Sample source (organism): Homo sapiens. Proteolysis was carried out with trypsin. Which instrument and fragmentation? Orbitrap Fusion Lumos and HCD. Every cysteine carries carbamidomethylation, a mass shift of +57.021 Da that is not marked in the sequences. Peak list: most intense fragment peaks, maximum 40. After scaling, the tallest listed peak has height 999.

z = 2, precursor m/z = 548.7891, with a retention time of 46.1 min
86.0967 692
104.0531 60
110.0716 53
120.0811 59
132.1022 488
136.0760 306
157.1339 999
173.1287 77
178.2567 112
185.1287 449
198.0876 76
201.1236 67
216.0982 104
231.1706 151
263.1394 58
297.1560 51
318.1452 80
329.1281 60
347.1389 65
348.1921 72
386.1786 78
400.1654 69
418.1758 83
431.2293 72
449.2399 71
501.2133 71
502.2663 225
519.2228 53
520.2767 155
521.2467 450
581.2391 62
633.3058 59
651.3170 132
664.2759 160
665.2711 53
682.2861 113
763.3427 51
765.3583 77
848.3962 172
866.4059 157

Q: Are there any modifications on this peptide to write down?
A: Nope.

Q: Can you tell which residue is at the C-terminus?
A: Leucine or isoleucine, L/I.

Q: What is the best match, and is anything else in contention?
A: AIYTAMNTVL (high, 99%)

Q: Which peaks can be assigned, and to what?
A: 86.0967 is L/I immonium | 104.0531 is M immonium | 132.1022 is y1 | 136.0760 is Y immonium | 157.1339 is a2 | 173.1287 is internal-TV-CO | 185.1287 is b2 | 198.0876 is internal-NT-H2O | 201.1236 is internal-TV | 216.0982 is internal-NT | 231.1706 is y2 | 329.1281 is internal-MNT-H2O | 347.1389 is internal-MNT | 348.1921 is b3 | 418.1758 is internal-TAMN | 431.2293 is b4-H2O | 449.2399 is b4 | 502.2663 is b5-H2O | 520.2767 is b5 | 633.3058 is b6-H2O | 651.3170 is b6 | 765.3583 is b7 | 848.3962 is b8-H2O | 866.4059 is b8

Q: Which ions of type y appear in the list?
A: y1 and y2.

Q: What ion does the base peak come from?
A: m/z 157.1339 = a2; the first 2 residues (AI), charge 1+, minus CO.

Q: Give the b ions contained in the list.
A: b2, b3, b4, b5, b6, b7 and b8.

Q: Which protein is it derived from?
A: Acyl-CoA dehydrogenase family member 10 (ACAD10, Q6JQN1), residues 386 to 395.